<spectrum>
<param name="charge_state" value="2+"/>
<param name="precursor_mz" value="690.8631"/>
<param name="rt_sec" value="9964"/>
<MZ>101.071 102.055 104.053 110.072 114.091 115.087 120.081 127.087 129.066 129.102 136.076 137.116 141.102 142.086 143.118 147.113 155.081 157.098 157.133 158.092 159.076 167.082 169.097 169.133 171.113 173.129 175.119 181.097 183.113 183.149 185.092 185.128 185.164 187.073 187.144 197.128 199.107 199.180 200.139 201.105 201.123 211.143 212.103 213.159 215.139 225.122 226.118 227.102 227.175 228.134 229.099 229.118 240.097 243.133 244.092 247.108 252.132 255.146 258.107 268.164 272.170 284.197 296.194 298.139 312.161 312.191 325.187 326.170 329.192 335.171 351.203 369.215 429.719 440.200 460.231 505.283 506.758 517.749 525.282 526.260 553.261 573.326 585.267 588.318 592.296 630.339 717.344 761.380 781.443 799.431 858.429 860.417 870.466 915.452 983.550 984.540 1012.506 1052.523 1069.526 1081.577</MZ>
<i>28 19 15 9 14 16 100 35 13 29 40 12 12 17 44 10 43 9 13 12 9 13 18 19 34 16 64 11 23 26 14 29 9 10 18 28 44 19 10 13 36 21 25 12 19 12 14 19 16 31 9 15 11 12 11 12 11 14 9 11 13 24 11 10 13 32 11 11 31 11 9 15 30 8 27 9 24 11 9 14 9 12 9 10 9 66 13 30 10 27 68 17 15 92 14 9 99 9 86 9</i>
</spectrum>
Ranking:
1. [+42.0106]-VGLGPGPMGLMGPR (confidence 0.99)
Formula: C60H101N17O16S2
Theoretical neutral mass: 1379.7054 Da
Precursor mass error: +4.5 ppm
Bond coverage: 12 of 13
Organism: Homo sapiens
Observed mass: 1379.712 Da
Order not fixed by the main ion series: G9-L10
Fragment assignments:
y10 1012.506
y9 915.452
y11 1069.526
y8 858.429
y6 630.339
y1 175.119
b2 199.107
int. GP 155.081
int. GP-CO 127.087
a2 171.113
b3 312.191
int. GLG 228.134
y3 329.192
y7 761.380
y8++ 429.719
y4 460.231
int. GPG 212.103
a3 284.197
y10++ 506.758
b1 142.086
imm. M 104.053
b4 369.215
y2-NH3 255.146
a1 114.091
y2 272.170
int. PM-CO 201.105
y1-NH3 158.092
int. LGP 268.164
int. GLGP 325.187
int. PGP 252.132
b2-H2O 181.097
b11 1052.523
int. PM 229.099
b4-H2O 351.203

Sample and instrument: The origin of the sample is Homo sapiens. Conditions of this sample: material: breast tumour tissue (FFPE) spiked with super-SILAC mix. Precursors were fragmented using HCD.